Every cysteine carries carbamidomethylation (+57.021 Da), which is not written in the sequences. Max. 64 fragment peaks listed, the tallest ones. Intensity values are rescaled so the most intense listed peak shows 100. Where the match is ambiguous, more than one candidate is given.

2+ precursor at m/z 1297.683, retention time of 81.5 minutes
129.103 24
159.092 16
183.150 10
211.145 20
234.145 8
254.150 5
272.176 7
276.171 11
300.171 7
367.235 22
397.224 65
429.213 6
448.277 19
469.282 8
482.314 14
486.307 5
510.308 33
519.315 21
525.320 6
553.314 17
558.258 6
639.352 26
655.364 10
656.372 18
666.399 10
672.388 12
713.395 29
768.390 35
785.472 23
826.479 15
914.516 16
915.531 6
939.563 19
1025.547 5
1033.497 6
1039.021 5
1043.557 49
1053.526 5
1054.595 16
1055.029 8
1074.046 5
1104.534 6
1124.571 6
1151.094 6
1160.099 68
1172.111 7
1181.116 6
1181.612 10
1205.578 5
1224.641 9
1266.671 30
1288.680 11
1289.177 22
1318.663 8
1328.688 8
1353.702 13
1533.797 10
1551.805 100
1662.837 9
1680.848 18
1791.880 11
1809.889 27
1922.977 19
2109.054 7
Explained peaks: y(2) = 234.145, y(4) = 448.277, y(5) = 519.315, y(6) = 656.372, y(7) = 713.395, y(8) = 826.479, y(9) = 939.563, y(10) = 1054.595, y(12) = 1266.671, y(13) = 1353.702, y(15) = 1551.805, y(16) = 1680.848, y(17) = 1809.889, y(18) = 1922.977, y(19) = 2109.054, y(19)²⁺ = 1055.029, y(21)²⁺ = 1160.099, b(2) = 276.171, b(4) = 486.307, b(5) = 672.388, b(6) = 785.472, b(7) = 914.516, b(8) = 1043.557, b(11) = 1328.688, b(19)²⁺ = 1074.046, b(20)²⁺ = 1124.571, b(21)²⁺ = 1181.116, y(1)-H2O = 129.103, y(6)-NH3 = 639.352, y(15)-H2O = 1533.797, y(16)-H2O = 1662.837, y(17)-H2O = 1791.880, y(21)-H2O²⁺ = 1151.094, b(4)-NH3 = 469.282, b(5)-NH3 = 655.364, b(8)-H2O = 1025.547, b(21)-H2O²⁺ = 1172.111, prec-H2O²⁺ = 1288.680, prec-NH3²⁺ = 1289.177, int(PL-CO) = 183.150, int(PL) = 211.145, int(LW-CO) = 272.176, int(LW) = 300.171, int(PLW) = 397.224, int(WIE) = 429.213, int(PLWI) = 510.308, int(KPLW) = 525.320, int(WIEE) = 558.258, int(PLWIEE) = 768.390, immonium W = 159.092, b(21)²⁺ 13C = 1181.612
ID: FKPLWIEEPTSPDDILGHATISK
Probability: 99%
Mods: none; Bonds covered: 17 of 22; Protein match: Mitochondrial enolase superfamily member 1 (ENOSF1, Q7L5Y1)

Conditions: Organism: Homo sapiens. Digestion protease: trypsin. Fragmentation by HCD.